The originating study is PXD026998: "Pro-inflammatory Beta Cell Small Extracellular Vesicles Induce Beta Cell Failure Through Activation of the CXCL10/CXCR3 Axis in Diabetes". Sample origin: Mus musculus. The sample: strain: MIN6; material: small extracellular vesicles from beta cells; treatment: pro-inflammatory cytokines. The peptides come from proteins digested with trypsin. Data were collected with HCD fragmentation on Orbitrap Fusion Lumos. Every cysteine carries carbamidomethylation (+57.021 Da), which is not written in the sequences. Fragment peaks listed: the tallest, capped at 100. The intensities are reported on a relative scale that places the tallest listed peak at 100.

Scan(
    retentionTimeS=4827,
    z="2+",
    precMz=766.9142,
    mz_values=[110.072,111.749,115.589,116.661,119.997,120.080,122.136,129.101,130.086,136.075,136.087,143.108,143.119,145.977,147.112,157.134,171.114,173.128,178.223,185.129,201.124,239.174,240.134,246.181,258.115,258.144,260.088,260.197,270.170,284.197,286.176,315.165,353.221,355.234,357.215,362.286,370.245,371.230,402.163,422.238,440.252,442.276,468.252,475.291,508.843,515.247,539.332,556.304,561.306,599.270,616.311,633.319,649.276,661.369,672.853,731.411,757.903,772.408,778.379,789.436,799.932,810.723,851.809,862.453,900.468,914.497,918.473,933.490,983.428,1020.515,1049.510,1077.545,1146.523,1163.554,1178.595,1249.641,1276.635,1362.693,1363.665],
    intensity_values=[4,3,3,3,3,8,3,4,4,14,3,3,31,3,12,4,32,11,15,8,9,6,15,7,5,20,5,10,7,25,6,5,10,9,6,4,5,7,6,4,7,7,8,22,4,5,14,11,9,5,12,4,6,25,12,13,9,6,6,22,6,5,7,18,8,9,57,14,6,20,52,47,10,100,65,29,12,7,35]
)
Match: VALATGSAMGLWEVK (confidence 99%)
Modified residues: none; Calculated mass: 1531.8069 Da; Matched intensity: 37%; Backbone bonds with an ion: 11 of 14; Protein: C-type mannose receptor 2 (Mrc2, Q64449); Location: 618-632; Neutral mass: 1531.814 Da; Cleavage: one end was not made by the enzyme; Order taken from the database: V1-A2, G10-L11, W12-E13
What each peak is:
y1 +K	147.112
y2 +V	246.181
y4 +WE	561.306
y6 +GL	731.411
y7 +M	862.453
y8 +A	933.490
y9 +S	1020.515
y10 +G	1077.545
y11 +T	1178.595
y12 +A	1249.641
y13 +L	1362.693
b2 +VA	171.114
b3 +L	284.197
b4 +A	355.234
y1-18	129.101
y1-17	130.086
y3-18	357.215
y12-18^2+	616.311
y13-18^2+	672.853
a2	143.119
prec-18^2+	757.903
int. LAT	286.176